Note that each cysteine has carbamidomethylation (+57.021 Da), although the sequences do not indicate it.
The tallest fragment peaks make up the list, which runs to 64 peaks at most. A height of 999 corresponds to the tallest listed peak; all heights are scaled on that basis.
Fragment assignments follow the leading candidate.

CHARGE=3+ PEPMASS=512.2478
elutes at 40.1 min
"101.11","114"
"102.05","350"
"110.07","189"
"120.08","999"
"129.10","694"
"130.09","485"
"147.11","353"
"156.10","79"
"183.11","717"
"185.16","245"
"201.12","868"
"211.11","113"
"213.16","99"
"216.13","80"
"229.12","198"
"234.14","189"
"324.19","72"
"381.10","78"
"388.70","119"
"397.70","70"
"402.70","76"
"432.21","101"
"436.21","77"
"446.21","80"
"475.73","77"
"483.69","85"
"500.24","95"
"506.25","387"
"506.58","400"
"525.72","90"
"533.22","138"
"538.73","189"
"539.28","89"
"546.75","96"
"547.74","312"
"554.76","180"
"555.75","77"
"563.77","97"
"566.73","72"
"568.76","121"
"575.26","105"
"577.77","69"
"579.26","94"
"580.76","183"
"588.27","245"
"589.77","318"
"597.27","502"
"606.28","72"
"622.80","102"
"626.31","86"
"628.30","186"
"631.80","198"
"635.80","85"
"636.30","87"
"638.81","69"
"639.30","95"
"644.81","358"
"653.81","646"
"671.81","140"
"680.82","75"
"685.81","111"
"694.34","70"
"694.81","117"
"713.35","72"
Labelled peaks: 147.11: y1 +K, 234.14: y2 +S, 539.28: y5 +GTF, 626.31: y6 +S, 713.35: y7 +S, 547.74: y10(2+) +TIE(ca), 597.27: y11(2+) +V, 653.81: y12(2+) +L, 436.21: y12(3+), 229.12: b2 +EV, 129.10: y1-H2O, 130.09: y1-NH3, 216.13: y2-H2O, 538.73: y10-H2O(2+), 588.27: y11-H2O(2+), 644.81: y12-H2O(2+), 694.34: y13-H2O(2+), 211.11: b2-H2O, 324.19: b3-H2O, 102.05: a1, 201.12: a2, 506.25: precursor-H2O(3+), 185.16: int(VL-CO), 213.16: int(VL), 101.11: Imm-K, 120.08: Imm-F, 506.58: precursor-H2O(3+)+i
Proposed peptide: EVLVTIESSGTFSK, carrying a calcium ion in place of two protons (+37.947 Da) at an undetermined site
Conf.: good
Protein match: Pregnancy zone protein (Pzp, Q61838) | Precursor neutral mass: 1533.722 Da

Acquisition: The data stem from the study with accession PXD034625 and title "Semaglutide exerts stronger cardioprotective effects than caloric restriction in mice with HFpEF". The specimen is from Mus musculus. The sample: material: blood plasma. The digest was prepared with trypsin. Precursor fragmentation: HCD.